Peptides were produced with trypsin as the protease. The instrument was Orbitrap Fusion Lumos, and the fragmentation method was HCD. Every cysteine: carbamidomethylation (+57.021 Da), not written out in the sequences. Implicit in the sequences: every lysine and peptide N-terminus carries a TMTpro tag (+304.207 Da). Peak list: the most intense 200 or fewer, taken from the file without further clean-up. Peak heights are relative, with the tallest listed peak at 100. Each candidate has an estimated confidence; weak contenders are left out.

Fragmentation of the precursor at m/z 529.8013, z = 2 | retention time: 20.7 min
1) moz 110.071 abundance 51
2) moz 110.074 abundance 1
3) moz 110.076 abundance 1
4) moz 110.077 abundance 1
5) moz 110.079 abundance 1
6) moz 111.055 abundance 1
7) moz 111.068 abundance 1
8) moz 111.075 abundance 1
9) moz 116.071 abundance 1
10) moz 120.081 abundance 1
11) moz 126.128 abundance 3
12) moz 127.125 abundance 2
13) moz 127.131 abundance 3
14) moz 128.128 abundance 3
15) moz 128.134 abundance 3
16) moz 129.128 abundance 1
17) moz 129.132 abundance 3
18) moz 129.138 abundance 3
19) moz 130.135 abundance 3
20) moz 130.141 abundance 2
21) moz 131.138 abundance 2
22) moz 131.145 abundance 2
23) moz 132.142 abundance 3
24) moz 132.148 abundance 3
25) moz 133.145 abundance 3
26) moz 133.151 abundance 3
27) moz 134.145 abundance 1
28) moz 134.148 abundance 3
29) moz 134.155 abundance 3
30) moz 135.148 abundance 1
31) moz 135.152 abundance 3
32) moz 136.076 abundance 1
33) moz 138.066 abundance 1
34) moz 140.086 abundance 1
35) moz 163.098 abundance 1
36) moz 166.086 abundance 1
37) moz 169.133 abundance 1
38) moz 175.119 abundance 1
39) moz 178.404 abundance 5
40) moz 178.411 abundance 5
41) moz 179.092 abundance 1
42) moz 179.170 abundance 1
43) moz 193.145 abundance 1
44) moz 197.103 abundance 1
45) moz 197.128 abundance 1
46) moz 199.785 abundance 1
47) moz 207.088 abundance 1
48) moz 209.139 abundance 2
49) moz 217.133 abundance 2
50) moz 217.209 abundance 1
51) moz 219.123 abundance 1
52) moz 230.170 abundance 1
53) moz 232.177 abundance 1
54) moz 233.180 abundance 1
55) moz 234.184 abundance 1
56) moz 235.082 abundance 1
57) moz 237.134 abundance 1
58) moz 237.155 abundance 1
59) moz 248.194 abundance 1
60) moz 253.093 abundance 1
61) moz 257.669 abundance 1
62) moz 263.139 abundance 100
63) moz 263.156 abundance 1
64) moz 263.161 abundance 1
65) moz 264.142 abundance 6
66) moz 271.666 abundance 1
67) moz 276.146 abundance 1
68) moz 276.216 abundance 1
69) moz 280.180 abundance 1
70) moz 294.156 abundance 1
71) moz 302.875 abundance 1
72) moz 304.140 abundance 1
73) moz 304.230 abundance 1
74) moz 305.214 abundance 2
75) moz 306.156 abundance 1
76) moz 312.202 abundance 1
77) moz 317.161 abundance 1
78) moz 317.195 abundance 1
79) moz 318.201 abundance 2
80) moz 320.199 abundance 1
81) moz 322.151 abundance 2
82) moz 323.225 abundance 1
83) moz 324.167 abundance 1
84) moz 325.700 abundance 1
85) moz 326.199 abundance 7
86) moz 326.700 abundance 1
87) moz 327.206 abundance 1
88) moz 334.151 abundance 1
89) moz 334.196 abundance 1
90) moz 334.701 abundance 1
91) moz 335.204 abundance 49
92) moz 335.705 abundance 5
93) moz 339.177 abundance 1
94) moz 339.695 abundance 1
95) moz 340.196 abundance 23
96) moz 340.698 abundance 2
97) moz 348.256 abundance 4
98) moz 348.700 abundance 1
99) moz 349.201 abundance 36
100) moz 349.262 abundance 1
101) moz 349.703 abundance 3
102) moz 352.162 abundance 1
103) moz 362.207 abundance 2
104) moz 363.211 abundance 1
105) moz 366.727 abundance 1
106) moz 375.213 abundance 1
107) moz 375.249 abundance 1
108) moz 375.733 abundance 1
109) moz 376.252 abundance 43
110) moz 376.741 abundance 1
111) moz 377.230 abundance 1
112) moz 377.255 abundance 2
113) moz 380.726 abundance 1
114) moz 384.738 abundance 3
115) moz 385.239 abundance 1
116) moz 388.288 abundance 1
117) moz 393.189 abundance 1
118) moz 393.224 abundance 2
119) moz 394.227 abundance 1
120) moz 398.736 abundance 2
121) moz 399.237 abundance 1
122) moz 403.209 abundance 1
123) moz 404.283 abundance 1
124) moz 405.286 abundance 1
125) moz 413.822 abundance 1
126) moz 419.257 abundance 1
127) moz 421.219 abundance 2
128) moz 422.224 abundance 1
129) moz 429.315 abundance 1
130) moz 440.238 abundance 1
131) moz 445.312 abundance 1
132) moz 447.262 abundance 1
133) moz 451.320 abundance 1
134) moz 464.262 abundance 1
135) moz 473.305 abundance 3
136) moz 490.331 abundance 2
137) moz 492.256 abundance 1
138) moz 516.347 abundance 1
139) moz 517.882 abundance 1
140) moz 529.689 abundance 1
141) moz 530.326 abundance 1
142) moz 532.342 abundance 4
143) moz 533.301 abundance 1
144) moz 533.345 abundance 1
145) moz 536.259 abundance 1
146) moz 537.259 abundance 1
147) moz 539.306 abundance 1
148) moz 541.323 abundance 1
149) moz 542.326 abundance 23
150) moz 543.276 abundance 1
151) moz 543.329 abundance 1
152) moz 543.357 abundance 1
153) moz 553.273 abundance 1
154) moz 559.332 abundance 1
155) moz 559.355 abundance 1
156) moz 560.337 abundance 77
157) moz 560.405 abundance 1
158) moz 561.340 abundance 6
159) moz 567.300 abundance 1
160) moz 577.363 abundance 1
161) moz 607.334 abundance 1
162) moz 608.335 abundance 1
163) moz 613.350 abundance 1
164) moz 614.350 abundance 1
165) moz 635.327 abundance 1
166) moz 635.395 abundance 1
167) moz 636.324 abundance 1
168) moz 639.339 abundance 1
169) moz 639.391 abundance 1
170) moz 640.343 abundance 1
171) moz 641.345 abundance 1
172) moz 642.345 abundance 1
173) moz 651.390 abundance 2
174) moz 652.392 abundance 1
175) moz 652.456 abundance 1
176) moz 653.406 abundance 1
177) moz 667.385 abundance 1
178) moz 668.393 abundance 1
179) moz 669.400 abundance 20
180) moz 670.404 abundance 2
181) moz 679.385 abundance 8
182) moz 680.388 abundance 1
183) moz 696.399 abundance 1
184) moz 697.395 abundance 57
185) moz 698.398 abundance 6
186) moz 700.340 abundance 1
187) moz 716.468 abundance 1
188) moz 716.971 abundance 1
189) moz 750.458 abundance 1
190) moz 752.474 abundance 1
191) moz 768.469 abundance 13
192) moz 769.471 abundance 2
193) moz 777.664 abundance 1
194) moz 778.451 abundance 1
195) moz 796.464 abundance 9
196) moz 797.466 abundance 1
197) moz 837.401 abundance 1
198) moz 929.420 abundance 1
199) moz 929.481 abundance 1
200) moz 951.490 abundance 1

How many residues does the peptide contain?
7 residues long.

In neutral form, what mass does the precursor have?
1057.588 Da. Working: subtract the proton mass 1.00728 from the m/z, then multiply by 2.

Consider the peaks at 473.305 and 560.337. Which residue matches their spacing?
The gap comes to 87.032. The residue that fits is serine (S), residue mass 87.032.

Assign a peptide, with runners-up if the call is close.
1. APSHVPF, probability 0.98

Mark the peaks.
* 110.071 = H immonium
* 120.081 = F immonium
* 126.128 = reporter
* 127.125 = reporter
* 127.131 = reporter
* 128.128 = reporter
* 128.134 = reporter
* 129.128 = reporter
* 129.132 = reporter
* 129.138 = reporter
* 130.135 = reporter
* 130.141 = reporter
* 131.138 = reporter
* 131.145 = reporter
* 132.142 = reporter
* 132.148 = reporter
* 133.145 = reporter
* 133.151 = reporter
* 134.145 = reporter
* 134.148 = reporter
* 134.155 = reporter
* 135.148 = reporter
* 135.152 = reporter
* 166.086 = y1
* 169.133 = internal VP-CO
* 197.128 = internal VP
* 209.139 = internal HV-CO
* 237.134 = internal HV
* 263.139 = y2
* 264.142 = y2 M+1
* 304.140 = internal PSH-H2O
* 305.214 = whole tag
* 306.156 = internal SHV-H2O
* 322.151 = internal PSH
* 324.167 = internal SHV
* 340.196 = b4-H2O++
* 340.698 = b4-H2O++ M+1
* 348.256 = a1
* 349.201 = b4++
* 349.262 = a1 M+1
* 349.703 = b4++ M+1
* 362.207 = y3
* 363.211 = y3 M+1
* 376.252 = b1
* 377.255 = b1 M+1
* 398.736 = b5++
* 399.237 = b5++ M+1
* 421.219 = internal PSHV
* 422.224 = internal PSHV M+1
* 445.312 = a2
* 447.262 = b6++
* 473.305 = b2
* 532.342 = a3
* 533.345 = a3 M+1
* 542.326 = b3-H2O
* 543.329 = b3-H2O M+1
* 560.337 = b3
* 561.340 = b3 M+1
* 669.400 = a4
* 670.404 = a4 M+1
* 679.385 = b4-H2O
* 680.388 = b4-H2O M+1
* 697.395 = b4
* 698.398 = b4 M+1
* 768.469 = a5
* 769.471 = a5 M+1
* 778.451 = b5-H2O
* 796.464 = b5
* 797.466 = b5 M+1

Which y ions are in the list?
y1, y2 and y3.

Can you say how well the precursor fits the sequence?
The calculated value is m/z 529.8013, and the resulting error is -0.1 ppm.